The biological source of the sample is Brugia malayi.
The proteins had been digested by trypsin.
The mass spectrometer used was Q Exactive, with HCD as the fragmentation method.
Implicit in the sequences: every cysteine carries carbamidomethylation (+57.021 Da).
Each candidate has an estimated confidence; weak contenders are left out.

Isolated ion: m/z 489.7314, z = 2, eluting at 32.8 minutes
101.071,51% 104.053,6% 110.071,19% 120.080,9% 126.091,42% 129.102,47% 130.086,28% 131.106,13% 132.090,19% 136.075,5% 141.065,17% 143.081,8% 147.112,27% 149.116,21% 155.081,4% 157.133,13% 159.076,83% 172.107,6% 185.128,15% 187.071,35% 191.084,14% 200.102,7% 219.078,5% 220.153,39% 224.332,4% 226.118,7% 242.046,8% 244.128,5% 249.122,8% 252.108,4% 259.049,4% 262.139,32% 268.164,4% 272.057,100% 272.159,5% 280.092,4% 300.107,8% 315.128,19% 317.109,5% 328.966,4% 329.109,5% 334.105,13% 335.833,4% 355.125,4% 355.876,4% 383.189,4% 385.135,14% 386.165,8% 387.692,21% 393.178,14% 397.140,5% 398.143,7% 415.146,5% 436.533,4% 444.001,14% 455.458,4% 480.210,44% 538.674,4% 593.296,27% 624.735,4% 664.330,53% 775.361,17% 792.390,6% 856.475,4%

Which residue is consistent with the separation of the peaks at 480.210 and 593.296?
Observed 113.086, residue mass 113.084, matched to leucine or isoleucine (L/I).

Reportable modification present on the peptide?
Negative.

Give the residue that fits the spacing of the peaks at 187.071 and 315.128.
The peaks are 128.057 apart, matching glutamine (Q) with residue mass 128.059.

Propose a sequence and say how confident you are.
DAQAISMDK (99%)

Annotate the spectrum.
y1 (147.112) | y2 (262.139) | y3 (393.178) | y4 (480.210) | y5 (593.296) | y6 (664.330) | y7 (792.390) | b2 (187.071) | b3 (315.128) | b4 (386.165) | y1-H2O (129.102) | y1-NH3 (130.086) | y2-H2O (244.128) | y7-NH3 (775.361) | y7-H2O++ (387.692) | a2 (159.076) | internal AI-CO (157.133) | internal AQ-CO (172.107) | internal AI (185.128) | internal SM-CO (191.084) | internal AQ (200.102) | internal SM (219.078) | internal AIS (272.159) | internal SMD (334.105) | immonium Q (101.071) | immonium M (104.053)